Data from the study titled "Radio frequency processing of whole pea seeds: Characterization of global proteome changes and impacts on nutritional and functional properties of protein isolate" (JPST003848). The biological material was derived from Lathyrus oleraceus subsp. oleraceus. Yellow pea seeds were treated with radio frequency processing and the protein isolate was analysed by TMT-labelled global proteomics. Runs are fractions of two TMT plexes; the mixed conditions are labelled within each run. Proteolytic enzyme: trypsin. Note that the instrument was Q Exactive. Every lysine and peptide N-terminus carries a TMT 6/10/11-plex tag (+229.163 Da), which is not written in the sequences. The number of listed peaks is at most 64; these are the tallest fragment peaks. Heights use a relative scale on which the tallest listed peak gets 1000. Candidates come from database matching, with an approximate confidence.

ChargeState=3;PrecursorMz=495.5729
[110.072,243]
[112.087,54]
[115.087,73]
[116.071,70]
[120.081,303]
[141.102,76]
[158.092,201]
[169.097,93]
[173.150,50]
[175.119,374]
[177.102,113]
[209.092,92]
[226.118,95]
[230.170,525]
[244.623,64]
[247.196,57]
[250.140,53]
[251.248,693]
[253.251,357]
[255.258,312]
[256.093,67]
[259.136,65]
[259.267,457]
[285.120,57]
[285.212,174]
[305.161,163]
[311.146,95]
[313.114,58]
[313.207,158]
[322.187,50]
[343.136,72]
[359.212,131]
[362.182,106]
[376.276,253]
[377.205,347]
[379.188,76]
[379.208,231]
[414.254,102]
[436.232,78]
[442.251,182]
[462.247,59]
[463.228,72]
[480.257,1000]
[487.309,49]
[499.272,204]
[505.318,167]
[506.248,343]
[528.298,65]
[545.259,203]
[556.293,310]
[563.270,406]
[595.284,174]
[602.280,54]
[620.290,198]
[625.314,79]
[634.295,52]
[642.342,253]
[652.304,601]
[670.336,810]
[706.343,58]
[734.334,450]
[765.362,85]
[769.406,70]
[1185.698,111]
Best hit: M(+15.99)EGGNVGDTGFR (99%)
Mods: oxidation on M1
Calculated mass: 1483.6928 Da
Intensity explained: 60%
Bonds covered: 11 of 11
From protein: Late embryogenesis abundant protein ECP63-like domain-containing protein (KIW84_062107, A0A9D5A5D8)
Location: 303-314
Order not shown by the fragments: none
Assignments:
[110.072,243] (?)
[112.087,54] (Imm-R-NH3)
[115.087,73] (?)
[116.071,70] (?)
[120.081,303] (Imm-F)
[141.102,76] (?)
[158.092,201] (y1-NH3+)
[169.097,93] (?)
[173.150,50] (?)
[175.119,374] (y1+)
[177.102,113] (?)
[209.092,92] (?)
[226.118,95] (?)
[230.170,525] (whole tag)
[244.623,64] (?)
[247.196,57] (?)
[250.140,53] (?)
[251.248,693] (?)
[253.251,357] (?)
[255.258,312] (?)
[256.093,67] (?)
[259.136,65] (?)
[259.267,457] (?)
[285.120,57] (?)
[285.212,174] (?)
[305.161,163] (y2-NH3+)
[311.146,95] (?)
[313.114,58] (?)
[313.207,158] (?)
[322.187,50] (y2+)
[343.136,72] (?)
[359.212,131] (?)
[362.182,106] (y3-NH3+)
[376.276,253] (?)
[377.205,347] (b1+)
[379.188,76] (?)
[379.208,231] (y3+)
[414.254,102] (?)
[436.232,78] (?)
[442.251,182] (b2-CH4SO+)
[462.247,59] (y4-H2O+)
[463.228,72] (y4-NH3+)
[480.257,1000] (y4+)
[487.309,49] (?)
[499.272,204] (b3-CH4SO+)
[505.318,167] (?)
[506.248,343] (b2+)
[528.298,65] (?)
[545.259,203] (b3-H2O+)
[556.293,310] (b4-CH4SO+)
[563.270,406] (b3+)
[595.284,174] (y5+)
[602.280,54] (b4-H2O+)
[620.290,198] (b4+)
[625.314,79] (?)
[634.295,52] (y6-H2O+)
[642.342,253] (?)
[652.304,601] (y6+)
[670.336,810] (b5-CH4SO+)
[706.343,58] (a5+)
[734.334,450] (b5+)
[765.362,85] (?)
[769.406,70] (b6-CH4SO+)
[1185.698,111] (?)